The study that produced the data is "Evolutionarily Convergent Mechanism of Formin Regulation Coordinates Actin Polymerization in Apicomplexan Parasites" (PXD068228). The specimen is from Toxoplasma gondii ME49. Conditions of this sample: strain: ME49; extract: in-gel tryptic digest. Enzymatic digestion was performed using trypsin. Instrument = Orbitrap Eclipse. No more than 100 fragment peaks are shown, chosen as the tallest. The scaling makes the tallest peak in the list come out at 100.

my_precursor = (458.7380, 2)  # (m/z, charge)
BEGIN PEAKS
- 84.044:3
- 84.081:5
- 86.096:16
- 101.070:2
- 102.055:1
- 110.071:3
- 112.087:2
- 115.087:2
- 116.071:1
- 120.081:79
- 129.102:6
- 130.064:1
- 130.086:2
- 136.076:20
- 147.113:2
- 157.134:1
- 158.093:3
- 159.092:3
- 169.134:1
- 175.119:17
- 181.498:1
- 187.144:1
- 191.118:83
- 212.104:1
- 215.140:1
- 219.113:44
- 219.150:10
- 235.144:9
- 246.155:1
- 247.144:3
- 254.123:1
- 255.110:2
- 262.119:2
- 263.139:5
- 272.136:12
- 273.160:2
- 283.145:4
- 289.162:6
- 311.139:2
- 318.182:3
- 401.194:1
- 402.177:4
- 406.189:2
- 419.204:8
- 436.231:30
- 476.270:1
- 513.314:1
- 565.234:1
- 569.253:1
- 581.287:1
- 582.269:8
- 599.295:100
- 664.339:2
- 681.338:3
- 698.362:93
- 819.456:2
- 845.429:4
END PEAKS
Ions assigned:
m/z 175.12: y1
m/z 289.16: y2
m/z 436.23: y3
m/z 599.30: y4
m/z 698.36: y5
m/z 845.43: y6
m/z 219.11: b2
m/z 318.18: b3
m/z 158.09: y1-NH3
m/z 272.14: y2-NH3
m/z 419.20: y3-NH3
m/z 581.29: y4-H2O
m/z 582.27: y4-NH3
m/z 681.34: y5-NH3
m/z 191.12: a2
m/z 219.15: internal-FV-CO
m/z 235.14: internal-VY-CO
m/z 247.14: internal-FV
m/z 262.12: internal-FN
m/z 263.14: internal-VY
m/z 283.15: internal-YF-CO
m/z 311.14: internal-YF
m/z 112.09: R-NH3 immonium
m/z 120.08: F immonium
m/z 136.08: Y immonium
Ranked matches:
- AFVYFNR, 99%
Modified residues: none
Elemental formula: C45H61N11O10
Calculated monoisotopic mass: 915.4603 Da
Precursor error: +1.3 ppm
Matched intensity: 88%
Cleavages seen: 6 of 6
Neutral mass: 915.461 Da
Order not fixed by the main ion series: none